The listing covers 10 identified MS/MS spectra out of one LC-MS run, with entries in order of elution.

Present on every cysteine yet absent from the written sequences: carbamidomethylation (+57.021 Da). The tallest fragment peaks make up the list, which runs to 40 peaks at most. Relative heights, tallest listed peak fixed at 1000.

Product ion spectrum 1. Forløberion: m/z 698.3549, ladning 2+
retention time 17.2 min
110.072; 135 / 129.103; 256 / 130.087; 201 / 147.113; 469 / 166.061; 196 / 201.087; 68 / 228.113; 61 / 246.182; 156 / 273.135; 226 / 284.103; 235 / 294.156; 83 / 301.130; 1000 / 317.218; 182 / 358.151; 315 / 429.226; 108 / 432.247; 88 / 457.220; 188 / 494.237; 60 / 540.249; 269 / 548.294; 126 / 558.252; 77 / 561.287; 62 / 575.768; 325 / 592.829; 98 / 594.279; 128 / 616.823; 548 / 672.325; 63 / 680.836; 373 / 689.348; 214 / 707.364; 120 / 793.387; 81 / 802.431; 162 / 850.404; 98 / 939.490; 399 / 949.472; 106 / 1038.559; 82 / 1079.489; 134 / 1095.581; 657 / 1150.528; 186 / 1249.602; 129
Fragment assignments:
301.130	b2+
1095.581	y10+
616.823	y11++
147.113	y1+
939.490	y8+
575.768	b10++
358.151	b3+
540.249	b9++
129.103	y1-H2O+
273.135	a2+
689.348	y6+
130.087	y1-NH3+
457.220	b4+
1150.528	b10+
317.218	y3+
802.431	y7+
246.182	y2+
110.072	H immonium
1079.489	b9+
1249.602	b11+
594.279	b5+
548.294	y10++
707.364	b6+
429.226	a4+
432.247	y4+
294.156	internal HGV
1038.559	y9+
672.325	y6-NH3+
561.287	y5+
Potential peptides: {"YHGVHIQEDAVK": 0.99}

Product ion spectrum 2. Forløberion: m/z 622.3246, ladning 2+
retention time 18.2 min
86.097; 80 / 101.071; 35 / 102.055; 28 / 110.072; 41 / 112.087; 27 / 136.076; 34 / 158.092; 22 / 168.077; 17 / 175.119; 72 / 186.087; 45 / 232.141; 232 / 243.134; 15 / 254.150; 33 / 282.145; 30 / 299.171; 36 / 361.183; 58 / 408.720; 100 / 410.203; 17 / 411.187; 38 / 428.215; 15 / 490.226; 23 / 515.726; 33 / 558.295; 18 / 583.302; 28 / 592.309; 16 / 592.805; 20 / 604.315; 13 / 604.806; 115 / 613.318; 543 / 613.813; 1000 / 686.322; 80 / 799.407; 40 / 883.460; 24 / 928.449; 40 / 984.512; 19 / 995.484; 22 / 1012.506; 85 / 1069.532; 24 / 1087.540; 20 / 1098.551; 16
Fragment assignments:
613.813	precursor-NH3++
613.318	precursor-H2O++
232.141	y2+
408.720	y7++
1012.506	b9+
686.322	y6-NH3+
86.097	L/I immonium
175.119	y1+
361.183	y3+
186.087	b2+
928.449	y8-NH3+
799.407	y7-NH3+
411.187	b4-NH3+
299.171	b3+
101.071	a1+
282.145	b3-NH3+
102.055	E immonium
112.087	R-NH3 immonium
883.460	b8+
1069.532	b10+
490.226	y4+
995.484	b9-NH3+
158.092	a2+
984.512	a9+
558.295	y10++
168.077	b2-H2O+
410.203	b4-H2O+
1098.551	y10-NH3+
428.215	b4+
243.134	internal IE
Potential peptides: {"QGIELGREEGR": 0.99}

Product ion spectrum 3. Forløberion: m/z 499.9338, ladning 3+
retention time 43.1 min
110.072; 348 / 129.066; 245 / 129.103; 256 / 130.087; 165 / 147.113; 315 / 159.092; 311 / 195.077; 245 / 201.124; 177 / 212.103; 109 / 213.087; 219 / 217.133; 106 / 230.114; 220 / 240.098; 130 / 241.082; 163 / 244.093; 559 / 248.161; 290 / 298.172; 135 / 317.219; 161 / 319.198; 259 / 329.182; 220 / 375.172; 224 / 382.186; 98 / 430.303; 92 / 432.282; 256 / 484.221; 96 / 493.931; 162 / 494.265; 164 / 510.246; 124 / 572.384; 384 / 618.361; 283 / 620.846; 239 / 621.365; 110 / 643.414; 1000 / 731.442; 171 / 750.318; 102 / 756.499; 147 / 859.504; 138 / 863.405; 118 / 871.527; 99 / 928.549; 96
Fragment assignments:
110.072	H immonium
147.113	y1+
159.092	W immonium
248.161	y2+
618.361	y5+
319.198	y3+
432.282	y4+
129.103	y1-H2O+
620.846	y10++
375.172	b6-H2O++
230.114	a2+
731.442	y6+
130.087	y1-NH3+
494.265	precursor-H2O+++ iso1
241.082	b2-NH3+
493.931	precursor-H2O+++
859.504	y7+
240.098	b2-H2O+
510.246	internal PFHQ
863.405	b7-NH3+
750.318	b6-NH3+
382.186	internal PFH
484.221	b4-H2O+
Potential peptides: {"QEPFHQIWLATK": 0.99}
Probably co-isolated: AGDIAAAIGLK (2+, m/z 500.30): b2+ 129.066, b3+ 244.093, y3+ 317.219, y4+ 430.303, y6+ 572.384, y7+ 643.414, y8+ 756.499, y9+ 871.527, y10+ 928.549

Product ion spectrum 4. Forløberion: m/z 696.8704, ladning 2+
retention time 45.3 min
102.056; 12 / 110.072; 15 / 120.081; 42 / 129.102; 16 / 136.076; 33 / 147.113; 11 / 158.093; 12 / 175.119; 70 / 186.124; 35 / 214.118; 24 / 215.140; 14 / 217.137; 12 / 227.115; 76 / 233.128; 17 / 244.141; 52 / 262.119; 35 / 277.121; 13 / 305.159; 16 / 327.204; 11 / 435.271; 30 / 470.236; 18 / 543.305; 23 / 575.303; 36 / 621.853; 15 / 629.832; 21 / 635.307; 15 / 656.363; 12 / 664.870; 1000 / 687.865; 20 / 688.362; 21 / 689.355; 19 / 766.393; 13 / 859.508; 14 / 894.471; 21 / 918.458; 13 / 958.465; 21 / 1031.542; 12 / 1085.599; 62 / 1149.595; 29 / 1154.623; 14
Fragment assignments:
664.870	precursor-CH4SO++
227.115	b2-NH3+
175.119	y1+
1085.599	y9-CH4SO+
244.141	b2+
120.081	F immonium
575.303	y9++
435.271	y3+
1149.595	y9+
543.305	y9-CH4SO++
958.465	b8+
894.471	b8-CH4SO+
688.362	precursor-NH3++
687.865	precursor-H2O++
470.236	b4+
305.159	y2-NH3+
859.508	y7-CH4SO+
1154.623	b10-CH4SO+
102.056	E immonium
158.093	y1-NH3+
Potential peptides: {"SRPEM[Oxidation]LVELFR": 0.90}

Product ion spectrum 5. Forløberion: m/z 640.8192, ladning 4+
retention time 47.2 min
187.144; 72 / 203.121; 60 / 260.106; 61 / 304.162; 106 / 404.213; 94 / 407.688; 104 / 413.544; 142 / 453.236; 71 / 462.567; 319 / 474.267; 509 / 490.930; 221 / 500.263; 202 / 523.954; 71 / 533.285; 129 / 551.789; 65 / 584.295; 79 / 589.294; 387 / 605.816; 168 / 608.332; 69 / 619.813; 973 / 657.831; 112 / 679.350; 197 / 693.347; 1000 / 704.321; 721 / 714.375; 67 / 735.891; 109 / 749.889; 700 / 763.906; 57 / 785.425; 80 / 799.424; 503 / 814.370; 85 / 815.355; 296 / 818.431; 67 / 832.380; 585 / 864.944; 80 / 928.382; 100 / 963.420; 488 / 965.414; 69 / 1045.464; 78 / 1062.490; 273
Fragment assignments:
693.347	b12++
619.813	b11++
704.321	y6+
749.889	b13++
832.380	y7+
474.267	y4+
799.424	b14++
963.420	y8+
589.294	y5+
462.567	b12+++
815.355	y7-NH3+
1062.490	y9+
500.263	b13+++
413.544	b11+++
533.285	b14+++
304.162	y2+
407.688	y7-H2O++
814.370	y7-H2O+
864.944	b15++
584.295	internal WHFI
1045.464	y9-NH3+
818.431	b8+
260.106	internal MQ
Potential peptides: {"APDHGALRPWHFIVMQDDGIER": 0.90}

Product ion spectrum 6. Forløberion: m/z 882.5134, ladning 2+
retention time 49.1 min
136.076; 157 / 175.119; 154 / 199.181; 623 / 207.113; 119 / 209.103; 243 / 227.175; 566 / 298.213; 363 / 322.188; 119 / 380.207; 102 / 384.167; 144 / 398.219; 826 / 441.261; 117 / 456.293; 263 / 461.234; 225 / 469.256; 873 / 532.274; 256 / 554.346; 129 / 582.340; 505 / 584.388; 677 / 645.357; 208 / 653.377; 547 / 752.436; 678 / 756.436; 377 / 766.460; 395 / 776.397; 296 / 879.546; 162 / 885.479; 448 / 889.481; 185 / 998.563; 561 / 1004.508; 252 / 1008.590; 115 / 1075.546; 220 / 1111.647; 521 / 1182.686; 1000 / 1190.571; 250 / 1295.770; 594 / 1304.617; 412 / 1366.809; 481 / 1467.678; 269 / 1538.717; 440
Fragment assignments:
1182.686	y11+
469.256	b4+
398.219	b3+
752.436	y14++
584.388	y5+
1295.770	y12+
998.563	y9+
653.377	b6+
1111.647	y10+
582.340	b5+
1366.809	y13+
885.479	y8+
766.460	b7+
756.436	y7+
456.293	y4+
209.103	internal HA
879.546	b8+
175.119	y1+
554.346	a5+
322.188	internal HAI
441.261	a4+
1008.590	b9+
380.207	b3-H2O+
Potential peptides: {"LFHAIALLEGDKPLAR": 0.99}
Probably co-isolated: IIAYNDADIMLAGGAEK (2+, m/z 882.95): b2+ 227.175, b3+ 298.213, y5+ 461.234, y6+ 532.274, y7+ 645.357, y8+ 776.397, y9+ 889.481, y10+ 1004.508, y11+ 1075.546, y12+ 1190.571, y13+ 1304.617, y14+ 1467.678, y15+ 1538.717

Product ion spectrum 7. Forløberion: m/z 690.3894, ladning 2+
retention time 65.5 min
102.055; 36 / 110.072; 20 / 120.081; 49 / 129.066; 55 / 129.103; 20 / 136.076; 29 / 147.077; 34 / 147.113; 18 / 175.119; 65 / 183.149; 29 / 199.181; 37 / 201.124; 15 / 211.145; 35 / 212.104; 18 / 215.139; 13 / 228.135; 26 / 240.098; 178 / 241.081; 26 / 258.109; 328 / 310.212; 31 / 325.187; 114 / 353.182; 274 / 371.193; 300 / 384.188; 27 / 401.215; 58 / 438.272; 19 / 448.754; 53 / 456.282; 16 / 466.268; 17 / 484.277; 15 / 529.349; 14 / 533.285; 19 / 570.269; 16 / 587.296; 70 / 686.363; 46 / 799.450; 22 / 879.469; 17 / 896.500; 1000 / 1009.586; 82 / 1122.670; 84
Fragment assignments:
896.500	y7+
258.109	b2+
371.193	b3+
353.182	b3-H2O+
240.098	b2-H2O+
1122.670	y9+
1009.586	y8+
587.296	y4+
175.119	y1+
401.215	y3+
448.754	y7++
686.363	y5+
102.055	a1+
211.145	internal IP
310.212	internal PLV
183.149	internal IP-CO
384.188	y3-NH3+
241.081	b2-NH3+
799.450	y6+
879.469	y7-NH3+
466.268	b4-H2O+
456.282	a4+
570.269	y4-NH3+
484.277	b4+
Potential peptides: {"EQLIPLVWPER": 0.99}

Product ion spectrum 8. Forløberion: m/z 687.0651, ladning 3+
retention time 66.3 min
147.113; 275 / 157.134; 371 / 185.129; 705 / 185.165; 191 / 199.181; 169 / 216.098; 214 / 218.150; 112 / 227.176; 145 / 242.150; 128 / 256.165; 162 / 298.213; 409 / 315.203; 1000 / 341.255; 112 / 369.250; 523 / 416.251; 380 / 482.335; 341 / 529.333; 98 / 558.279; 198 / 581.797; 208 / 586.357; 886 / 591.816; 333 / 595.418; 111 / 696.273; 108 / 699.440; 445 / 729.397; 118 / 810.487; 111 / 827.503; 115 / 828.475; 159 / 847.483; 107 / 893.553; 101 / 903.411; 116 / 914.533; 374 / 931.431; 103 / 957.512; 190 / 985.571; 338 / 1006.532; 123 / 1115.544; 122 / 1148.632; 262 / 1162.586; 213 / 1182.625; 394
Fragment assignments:
315.203	y3+
586.357	y6+
185.129	b2+
369.250	b4+
699.440	y7+
298.213	b3+
416.251	y4+
914.533	y9+
157.134	a2+
482.335	b5+
985.571	y10+
147.113	y1+
1148.632	y11+
216.098	internal NT
199.181	internal II-CO
256.165	y5-H2O++
227.176	internal II
827.503	y8+
218.150	y2+
341.255	a4+
595.418	b6+
893.553	b9-H2O+
529.333	y5+
Potential peptides: {"IALAIINTTYASQIGLTPAK": 0.99}
Probably co-isolated: LQLAMPLLPQEVQQQGIR (3+, m/z 688.06): b2+ 242.150, y6+ 729.397, y7+ 828.475, y8+ 957.512, y10+ 1182.625

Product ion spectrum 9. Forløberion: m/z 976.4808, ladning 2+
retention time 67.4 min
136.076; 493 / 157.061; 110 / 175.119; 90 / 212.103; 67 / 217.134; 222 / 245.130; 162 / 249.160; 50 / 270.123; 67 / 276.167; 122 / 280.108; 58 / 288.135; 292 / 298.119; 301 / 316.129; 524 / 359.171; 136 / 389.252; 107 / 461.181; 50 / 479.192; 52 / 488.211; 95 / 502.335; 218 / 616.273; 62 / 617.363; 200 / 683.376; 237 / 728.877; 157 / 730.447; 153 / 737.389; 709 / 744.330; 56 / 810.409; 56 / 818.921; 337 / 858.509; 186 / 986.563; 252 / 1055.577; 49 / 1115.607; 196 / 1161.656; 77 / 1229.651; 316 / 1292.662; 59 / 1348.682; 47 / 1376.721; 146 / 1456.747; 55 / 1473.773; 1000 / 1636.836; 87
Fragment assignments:
1473.773	y12+
737.389	y12++
316.129	b2+
136.076	Y immonium
818.921	y13++
1229.651	y10+
298.119	b2-H2O+
288.135	a2+
986.563	y8+
217.134	internal PF-CO
502.335	y4+
617.363	y5+
1115.607	y9+
858.509	y7+
245.130	internal PF
728.877	y12-NH3++
730.447	y6+
1376.721	y11+
359.171	internal PFN
276.167	y2+
389.252	y3+
488.211	internal PFNE
175.119	y1+
1636.836	y13+
616.273	internal PFNEQ
744.330	internal PFNEQQ
810.409	y13-NH3++
1456.747	y12-NH3+
479.192	b3+
461.181	b3-H2O+
Potential peptides: {"EWYPFNEQQIDLLTR": 0.99}

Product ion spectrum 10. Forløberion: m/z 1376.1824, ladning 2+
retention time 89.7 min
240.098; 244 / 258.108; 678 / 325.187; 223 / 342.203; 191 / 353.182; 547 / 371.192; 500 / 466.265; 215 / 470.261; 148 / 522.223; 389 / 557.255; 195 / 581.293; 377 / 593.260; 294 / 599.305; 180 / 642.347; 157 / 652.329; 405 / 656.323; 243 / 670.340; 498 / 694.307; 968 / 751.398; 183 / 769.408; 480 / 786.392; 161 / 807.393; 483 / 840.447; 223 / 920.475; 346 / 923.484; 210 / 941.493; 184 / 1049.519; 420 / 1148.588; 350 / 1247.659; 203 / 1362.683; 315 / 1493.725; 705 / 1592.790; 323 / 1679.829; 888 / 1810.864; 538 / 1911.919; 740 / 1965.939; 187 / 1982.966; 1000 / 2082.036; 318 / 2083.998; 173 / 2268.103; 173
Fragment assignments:
1982.966	y18+
694.307	y6+
1679.829	y15+
1911.919	y17+
1493.725	y13+
258.108	b2+
353.182	b3-H2O+
1810.864	y16+
371.192	b3+
670.340	b6+
807.393	y7+
769.408	b7+
1049.519	y9+
652.329	b6-H2O+
522.223	y4+
581.293	b5-H2O+
1148.588	y10+
920.475	y8+
1592.790	y14+
2082.036	y19+
1362.683	y12+
593.260	y5+
240.098	b2-H2O+
840.447	b8+
466.265	b4-H2O+
923.484	b9-H2O+
1247.659	y11+
342.203	internal ILD
1965.939	y18-NH3+
941.493	b9+
751.398	b7-H2O+
599.305	b5+
642.347	a6+
470.261	internal QILD
Potential peptides: {"EQILDAVATMSVMDVVELITAMEDK": 0.99}

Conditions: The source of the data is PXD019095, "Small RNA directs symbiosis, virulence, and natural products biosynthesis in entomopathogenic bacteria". The sample was obtained from Photorhabdus laumondii. The study examines how the Hfq-dependent small RNA ArcZ controls specialized metabolite production in entomopathogenic bacteria by base-pairing with the mRNA of the repressor HexA. Label-free proteomics of bacterial cell pellets was used alongside transcriptomics to describe the regulon. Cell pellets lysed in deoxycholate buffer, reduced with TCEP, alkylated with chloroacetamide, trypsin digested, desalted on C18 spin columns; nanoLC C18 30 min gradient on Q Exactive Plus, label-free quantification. Enzyme used for proteolysis: trypsin.